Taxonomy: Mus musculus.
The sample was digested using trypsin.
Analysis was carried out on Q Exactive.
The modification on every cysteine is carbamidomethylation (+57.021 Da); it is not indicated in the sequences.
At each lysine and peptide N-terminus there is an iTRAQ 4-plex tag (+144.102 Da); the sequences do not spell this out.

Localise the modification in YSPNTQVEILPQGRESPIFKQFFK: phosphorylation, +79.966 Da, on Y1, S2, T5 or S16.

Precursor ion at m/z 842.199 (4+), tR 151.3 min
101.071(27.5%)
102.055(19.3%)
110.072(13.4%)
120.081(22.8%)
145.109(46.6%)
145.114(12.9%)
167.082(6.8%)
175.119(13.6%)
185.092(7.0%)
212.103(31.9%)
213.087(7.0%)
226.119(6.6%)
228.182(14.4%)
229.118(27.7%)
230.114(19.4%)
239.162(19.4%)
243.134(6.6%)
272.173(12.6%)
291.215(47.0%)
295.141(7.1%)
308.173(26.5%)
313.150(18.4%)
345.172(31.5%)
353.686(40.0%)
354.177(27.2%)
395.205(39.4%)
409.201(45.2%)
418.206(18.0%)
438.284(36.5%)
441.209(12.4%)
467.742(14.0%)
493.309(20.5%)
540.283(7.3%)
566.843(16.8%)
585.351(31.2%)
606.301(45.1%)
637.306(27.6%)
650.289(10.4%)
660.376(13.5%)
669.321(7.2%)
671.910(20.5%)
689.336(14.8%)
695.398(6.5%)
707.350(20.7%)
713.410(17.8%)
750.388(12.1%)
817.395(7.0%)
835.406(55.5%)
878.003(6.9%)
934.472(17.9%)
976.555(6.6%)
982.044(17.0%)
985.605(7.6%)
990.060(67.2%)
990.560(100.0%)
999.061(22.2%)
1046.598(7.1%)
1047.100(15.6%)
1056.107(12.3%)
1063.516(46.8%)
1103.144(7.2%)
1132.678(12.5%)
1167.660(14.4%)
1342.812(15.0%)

b5 at 707.350, b6 at 835.406 and b8 at 1063.516 will fit S16 but will not fit T5. b4 at 606.301, b6 at 835.406 and b8 at 1063.516 can be matched with the modification on S16, but not with it on S2. The assignment to S16 agrees with b4 at 606.301, b6 at 835.406 and b8 at 1063.516, while the assignment to Y1 does not. The modification lies on S16, hence YSPNTQVEILPQGRES[+79.9663]PIFKQFFK.

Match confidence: 99%
Assignments: 291.215 y1 | 438.284 y2 | 585.351 y3 | 713.410 y4 | 985.605 y5 | 493.309 y5²⁺ | 1132.678 y6 | 566.843 y6²⁺ | 1342.812 y8 | 671.910 y8²⁺ | 308.173 b1 | 395.205 b2 | 606.301 b4 | 707.350 b5 | 835.406 b6 | 934.472 b7 | 1063.516 b8 | 695.398 y4-H2O | 990.060 y14-H3PO4²⁺ | 1046.598 y15-H3PO4²⁺ | 1103.144 y16-H3PO4²⁺ | 1167.660 y17-H3PO4²⁺ | 689.336 b5-H2O | 817.395 b6-H2O | 167.082 internal-SP-H2O | 185.092 internal-SP | 212.103 internal-PN | 226.119 internal-PQ | 229.118 internal-VE | 230.114 internal-TQ | 243.134 internal-EI | 295.141 internal-PNT-H2O | 313.150 internal-PNT | 441.209 internal-PNTQ | 669.321 internal-PNTQVE | 101.071 immonium Q | 102.055 immonium E | 120.081 immonium F | 145.109 intact tag | 990.560 y14-H3PO4²⁺ isotope | 1047.100 y15-H3PO4²⁺ isotope